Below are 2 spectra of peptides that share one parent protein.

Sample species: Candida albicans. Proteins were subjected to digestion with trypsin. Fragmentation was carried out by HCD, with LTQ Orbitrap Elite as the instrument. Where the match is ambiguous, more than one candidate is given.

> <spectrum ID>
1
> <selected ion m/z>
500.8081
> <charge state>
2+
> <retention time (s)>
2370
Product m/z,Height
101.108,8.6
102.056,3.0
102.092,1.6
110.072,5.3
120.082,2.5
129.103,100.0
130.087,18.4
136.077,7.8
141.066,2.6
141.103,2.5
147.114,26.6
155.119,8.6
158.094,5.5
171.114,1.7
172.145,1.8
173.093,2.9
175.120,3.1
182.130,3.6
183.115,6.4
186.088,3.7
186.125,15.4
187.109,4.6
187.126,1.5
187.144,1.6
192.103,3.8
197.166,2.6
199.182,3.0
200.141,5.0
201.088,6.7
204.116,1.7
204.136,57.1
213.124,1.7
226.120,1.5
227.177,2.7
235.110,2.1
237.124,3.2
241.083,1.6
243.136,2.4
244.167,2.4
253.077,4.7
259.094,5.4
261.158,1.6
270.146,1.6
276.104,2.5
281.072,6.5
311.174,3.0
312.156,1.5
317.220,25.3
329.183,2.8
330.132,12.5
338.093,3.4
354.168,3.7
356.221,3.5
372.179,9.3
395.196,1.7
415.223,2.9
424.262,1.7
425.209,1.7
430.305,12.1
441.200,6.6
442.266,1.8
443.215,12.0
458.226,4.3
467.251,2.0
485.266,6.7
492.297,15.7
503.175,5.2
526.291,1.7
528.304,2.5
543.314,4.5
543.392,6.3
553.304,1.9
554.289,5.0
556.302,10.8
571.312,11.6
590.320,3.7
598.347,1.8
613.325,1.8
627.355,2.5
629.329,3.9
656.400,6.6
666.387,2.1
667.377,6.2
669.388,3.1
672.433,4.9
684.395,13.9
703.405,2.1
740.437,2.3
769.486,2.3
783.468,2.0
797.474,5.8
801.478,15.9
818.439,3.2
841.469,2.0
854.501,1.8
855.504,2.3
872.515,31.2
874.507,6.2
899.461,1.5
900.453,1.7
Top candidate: KAEEILLGK (confidence 99%)
Peak assignments:
129.103,y1-18
204.136,y2
872.515,y8
147.114,y1
317.220,y3
130.087,y1-17
801.478,y7
492.297,precursor-17^2
186.125,y2-18
684.395,b6
330.132,int. AEE
430.305,y4
443.215,int. AEEI
571.312,b5
372.179,int. EEI
101.108,a1
485.266,int. EEIL
201.088,int. AE
441.200,b4-17
656.400,a6
183.115,b2-17
543.392,y5
667.377,b6-17
797.474,b7
259.094,int. EE
554.289,b5-17
200.141,b2
672.433,y6
187.109,y2-17
543.314,a5
458.226,b4
354.168,int. EEI-18
182.130,b2-18
356.221,int. EIL
311.174,b3-18
102.056,imm. E
199.182,int. IL-28
173.093,int. AE-28
329.183,b3
227.177,int. IL
243.136,int. EI
769.486,a7
666.387,b6-18
783.468,y7-18
553.304,b5-18
854.501,b8
172.145,a2
171.114,int. LG
241.083,int. EE-18
312.156,b3-17

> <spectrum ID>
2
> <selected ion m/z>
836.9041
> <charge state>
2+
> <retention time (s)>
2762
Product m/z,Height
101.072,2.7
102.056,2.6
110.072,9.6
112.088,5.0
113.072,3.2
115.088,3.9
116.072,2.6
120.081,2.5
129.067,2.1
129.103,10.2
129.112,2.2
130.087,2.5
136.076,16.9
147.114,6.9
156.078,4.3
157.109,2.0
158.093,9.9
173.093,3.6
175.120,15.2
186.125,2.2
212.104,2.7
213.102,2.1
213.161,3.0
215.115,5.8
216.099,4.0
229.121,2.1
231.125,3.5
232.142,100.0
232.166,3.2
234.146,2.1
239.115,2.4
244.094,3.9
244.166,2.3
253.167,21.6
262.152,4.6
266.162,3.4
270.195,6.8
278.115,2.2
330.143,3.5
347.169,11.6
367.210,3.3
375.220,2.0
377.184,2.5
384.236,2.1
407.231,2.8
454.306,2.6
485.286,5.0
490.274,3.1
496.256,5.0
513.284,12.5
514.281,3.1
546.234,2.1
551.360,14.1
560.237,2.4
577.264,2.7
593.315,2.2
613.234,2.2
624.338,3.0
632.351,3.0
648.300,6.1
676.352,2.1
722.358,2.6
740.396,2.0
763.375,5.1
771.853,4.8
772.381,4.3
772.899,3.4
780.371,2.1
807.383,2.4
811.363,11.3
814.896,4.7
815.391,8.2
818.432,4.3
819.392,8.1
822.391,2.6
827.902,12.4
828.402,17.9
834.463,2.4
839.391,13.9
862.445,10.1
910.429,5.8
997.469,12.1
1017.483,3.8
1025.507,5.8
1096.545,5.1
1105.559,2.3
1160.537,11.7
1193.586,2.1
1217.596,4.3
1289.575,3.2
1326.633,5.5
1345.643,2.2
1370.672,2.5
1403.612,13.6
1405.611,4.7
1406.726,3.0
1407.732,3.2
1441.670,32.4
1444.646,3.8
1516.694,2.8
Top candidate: LRNEYSVYATEDGR (confidence 99%)
Peak assignments:
232.142,y2
1441.670,b12
253.167,b2-17
828.402,precursor-17^2
136.076,imm. Y
175.120,y1
1403.612,y12
513.284,b4
827.902,precursor-18^2
997.469,y9
1160.537,y10
347.169,y3
811.363,y7
862.445,b7
158.093,y1-17
270.195,b2
648.300,y6
215.115,y2-17
910.429,y8
1025.507,b8
1326.633,b11
763.375,b6
1096.545,b9
496.256,b4-17
485.286,a4
112.088,imm. R-17
771.853,y13-17^2
216.099,int. NE-28
244.094,int. NE
173.093,int. AT
330.143,y3-17
367.210,b3-17
1289.575,y11
577.264,y5
102.056,imm. E
560.237,y5-17
676.352,b5
384.236,b3
780.371,y13^2
157.109,y1-18

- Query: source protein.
  Aspartate transaminase (AAT1, A0A1D8PHC9).

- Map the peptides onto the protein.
  KAEEILLGK (79-87), LRNEYSVYATEDGR (400-413).

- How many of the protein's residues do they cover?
  Out of 437 residues, 23; that is 5%.